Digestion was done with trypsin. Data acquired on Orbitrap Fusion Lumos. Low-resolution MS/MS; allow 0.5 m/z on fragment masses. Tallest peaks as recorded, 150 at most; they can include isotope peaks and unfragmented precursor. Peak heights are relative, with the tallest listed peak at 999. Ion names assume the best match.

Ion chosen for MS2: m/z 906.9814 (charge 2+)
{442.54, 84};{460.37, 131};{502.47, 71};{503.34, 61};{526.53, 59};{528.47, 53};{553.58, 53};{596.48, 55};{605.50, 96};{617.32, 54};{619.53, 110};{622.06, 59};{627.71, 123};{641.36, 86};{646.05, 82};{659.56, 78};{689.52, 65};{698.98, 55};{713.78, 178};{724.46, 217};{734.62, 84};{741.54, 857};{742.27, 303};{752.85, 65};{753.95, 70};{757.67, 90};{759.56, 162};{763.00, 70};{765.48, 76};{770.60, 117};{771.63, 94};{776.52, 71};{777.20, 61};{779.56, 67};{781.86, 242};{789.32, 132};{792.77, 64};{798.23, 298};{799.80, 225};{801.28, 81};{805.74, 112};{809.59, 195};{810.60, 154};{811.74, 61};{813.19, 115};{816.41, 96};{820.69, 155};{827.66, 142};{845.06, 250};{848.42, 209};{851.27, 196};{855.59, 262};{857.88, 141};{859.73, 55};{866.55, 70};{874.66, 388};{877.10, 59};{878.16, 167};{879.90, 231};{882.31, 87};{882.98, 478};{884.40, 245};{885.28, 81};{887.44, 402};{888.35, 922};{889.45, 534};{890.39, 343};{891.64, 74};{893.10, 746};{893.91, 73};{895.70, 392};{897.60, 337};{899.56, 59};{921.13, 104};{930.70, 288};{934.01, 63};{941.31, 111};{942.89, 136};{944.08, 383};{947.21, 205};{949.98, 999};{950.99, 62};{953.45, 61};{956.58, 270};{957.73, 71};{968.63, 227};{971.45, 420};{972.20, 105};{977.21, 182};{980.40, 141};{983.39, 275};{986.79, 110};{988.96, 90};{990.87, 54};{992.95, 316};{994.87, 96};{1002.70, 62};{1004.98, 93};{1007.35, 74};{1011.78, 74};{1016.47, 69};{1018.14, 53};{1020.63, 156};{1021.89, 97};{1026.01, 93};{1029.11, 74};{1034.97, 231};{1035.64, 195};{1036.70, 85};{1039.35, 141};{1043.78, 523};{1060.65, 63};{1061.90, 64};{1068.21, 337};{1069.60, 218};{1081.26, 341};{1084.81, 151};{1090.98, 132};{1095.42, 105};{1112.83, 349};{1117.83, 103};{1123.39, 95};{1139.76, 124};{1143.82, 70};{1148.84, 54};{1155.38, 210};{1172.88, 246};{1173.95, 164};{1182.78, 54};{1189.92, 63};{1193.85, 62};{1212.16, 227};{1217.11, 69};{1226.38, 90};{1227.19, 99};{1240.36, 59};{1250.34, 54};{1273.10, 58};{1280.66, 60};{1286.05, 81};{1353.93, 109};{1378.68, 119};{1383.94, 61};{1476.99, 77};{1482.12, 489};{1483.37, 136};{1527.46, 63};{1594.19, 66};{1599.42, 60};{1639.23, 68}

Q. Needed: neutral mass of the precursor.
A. First m/z − 1.00728, then × 2: 1811.948 Da.

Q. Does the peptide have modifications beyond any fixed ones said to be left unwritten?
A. None.

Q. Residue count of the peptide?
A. Peptide length = 16 residues.

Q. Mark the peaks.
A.
y5 605.50
y7 +GF 809.59
y8 +F 956.58
y9 +S 1043.78
y10 +E 1172.88
y13 +PVI 1482.12
y13^2 741.54
y14^2 +L 798.23
b5 528.47
b7 +IE 770.60
b10 +SFG 1061.90
b15 1639.23
y6-18 734.62
b9-18 986.79
precursor-18^2 897.60
y8+i 957.73
y10+i 1173.95

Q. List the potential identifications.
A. AFLPVIESFGFSTELR
Confidence: 99%
Alternatives: n/a